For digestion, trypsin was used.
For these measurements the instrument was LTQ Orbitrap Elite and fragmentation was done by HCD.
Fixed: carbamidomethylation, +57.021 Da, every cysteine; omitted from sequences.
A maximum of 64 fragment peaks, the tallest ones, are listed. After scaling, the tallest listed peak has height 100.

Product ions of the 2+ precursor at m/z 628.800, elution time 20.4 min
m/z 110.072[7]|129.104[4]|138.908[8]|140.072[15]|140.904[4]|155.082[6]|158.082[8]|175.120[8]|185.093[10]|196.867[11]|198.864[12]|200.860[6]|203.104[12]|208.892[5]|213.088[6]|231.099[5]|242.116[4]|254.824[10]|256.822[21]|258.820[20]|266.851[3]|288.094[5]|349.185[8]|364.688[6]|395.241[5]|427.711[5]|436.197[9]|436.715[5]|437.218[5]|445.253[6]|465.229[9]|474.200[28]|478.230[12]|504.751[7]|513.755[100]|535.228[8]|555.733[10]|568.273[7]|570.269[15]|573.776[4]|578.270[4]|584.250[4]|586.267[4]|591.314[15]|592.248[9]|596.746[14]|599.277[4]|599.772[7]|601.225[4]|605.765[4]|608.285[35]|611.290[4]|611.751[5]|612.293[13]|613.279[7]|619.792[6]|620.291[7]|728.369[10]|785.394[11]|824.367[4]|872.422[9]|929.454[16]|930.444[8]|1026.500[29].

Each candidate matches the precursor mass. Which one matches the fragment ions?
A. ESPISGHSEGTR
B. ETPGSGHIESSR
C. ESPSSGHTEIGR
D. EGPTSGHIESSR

Candidate B. The matched b and y ions number 1 for A, 14 for B, 1 for C and 9 for D.

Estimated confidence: 99%
Annotated peaks: 175.120 (y1) | 349.185 (y3) | 478.230 (y4) | 591.314 (y5) | 728.369 (y6) | 364.688 (y6++) | 785.394 (y7) | 872.422 (y8) | 436.715 (y8++) | 929.454 (y9) | 465.229 (y9++) | 1026.500 (y10) | 513.755 (y10++) | 231.099 (b2) | 427.711 (y8-H2O++) | 504.751 (y10-H2O++) | 213.088 (b2-H2O) | 203.104 (a2) | 619.792 (parent-H2O++) | 620.291 (parent-NH3++) | 155.082 (PG internal) | 242.116 (PGS internal) | 436.197 (PGSGH internal) | 437.218 (GHIE internal) | 110.072 (H immonium)